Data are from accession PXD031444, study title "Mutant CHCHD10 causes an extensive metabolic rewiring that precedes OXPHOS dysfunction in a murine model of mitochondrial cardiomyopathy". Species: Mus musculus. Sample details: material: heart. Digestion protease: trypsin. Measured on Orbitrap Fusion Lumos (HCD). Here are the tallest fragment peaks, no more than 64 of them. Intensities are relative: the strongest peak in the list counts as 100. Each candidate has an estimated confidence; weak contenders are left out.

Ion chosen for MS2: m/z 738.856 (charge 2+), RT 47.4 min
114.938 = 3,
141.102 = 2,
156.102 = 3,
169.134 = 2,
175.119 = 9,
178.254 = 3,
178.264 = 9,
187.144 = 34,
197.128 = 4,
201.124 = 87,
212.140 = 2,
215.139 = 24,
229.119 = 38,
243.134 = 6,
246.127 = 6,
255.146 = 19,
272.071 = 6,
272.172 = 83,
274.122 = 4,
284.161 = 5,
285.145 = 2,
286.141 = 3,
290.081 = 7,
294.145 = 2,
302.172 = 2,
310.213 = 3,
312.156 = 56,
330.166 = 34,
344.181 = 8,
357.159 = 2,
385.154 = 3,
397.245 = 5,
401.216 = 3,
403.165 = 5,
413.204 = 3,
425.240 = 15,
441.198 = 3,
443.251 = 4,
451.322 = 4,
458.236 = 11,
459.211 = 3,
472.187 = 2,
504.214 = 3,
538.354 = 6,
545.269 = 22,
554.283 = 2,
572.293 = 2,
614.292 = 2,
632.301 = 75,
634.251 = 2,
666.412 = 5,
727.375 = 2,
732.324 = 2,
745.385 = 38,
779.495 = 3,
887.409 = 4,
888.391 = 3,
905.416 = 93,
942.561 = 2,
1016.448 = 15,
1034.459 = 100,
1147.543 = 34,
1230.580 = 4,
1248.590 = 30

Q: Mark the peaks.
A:
y(9): 1034.459
y(8): 905.416
a(2): 201.124
y(2): 272.172
y(6): 632.301
b(3)-H2O: 312.156
b(2): 229.119
y(7): 745.385
y(10): 1147.543
b(3): 330.166
internal IT-CO: 187.144
y(11): 1248.590
internal IT: 215.139
y(5): 545.269
y(2)-NH3: 255.146
b(4)-H2O: 425.240
y(9)-H2O: 1016.448
y(4): 458.236
y(1): 175.119
internal TLE: 344.181
internal EC[Carbamidomethyl]: 290.081
internal EC[Carbamidomethyl]-H2O: 272.071
internal C[Carbamidomethyl]I-CO: 246.127
internal LE: 243.134
internal LEC[Carbamidomethyl]: 403.165
internal IT-H2O: 197.128
y(11)-H2O: 1230.580
b(4): 443.251
internal C[Carbamidomethyl]I: 274.122
y(8)-H2O: 887.409
y(8)-NH3: 888.391
y(3): 401.216
internal LEC[Carbamidomethyl]-H2O: 385.154
internal TLEC[Carbamidomethyl]: 504.214
a(3): 302.172
b(5): 572.293
b(6): 732.324
y(6)-H2O: 614.292
y(7)-H2O: 727.375
b(5)-H2O: 554.283

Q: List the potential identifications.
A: DITLEC[Carbamidomethyl]ISSGEPR
How sure: firm

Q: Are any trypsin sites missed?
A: The peptide contains none.

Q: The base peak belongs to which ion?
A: The peak at m/z 1034.459 is y(9): the last 9 residues (ECISSGEPR), charge 1+.

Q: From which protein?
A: Basement membrane-specific heparan sulfate proteoglycan core protein (Hspg2, Q05793), residues 2451 to 2463.

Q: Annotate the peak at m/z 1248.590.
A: The ion observed at m/z 1248.590 is y(11). It represents the last 11 residues (TLECISSGEPR), charge 1+.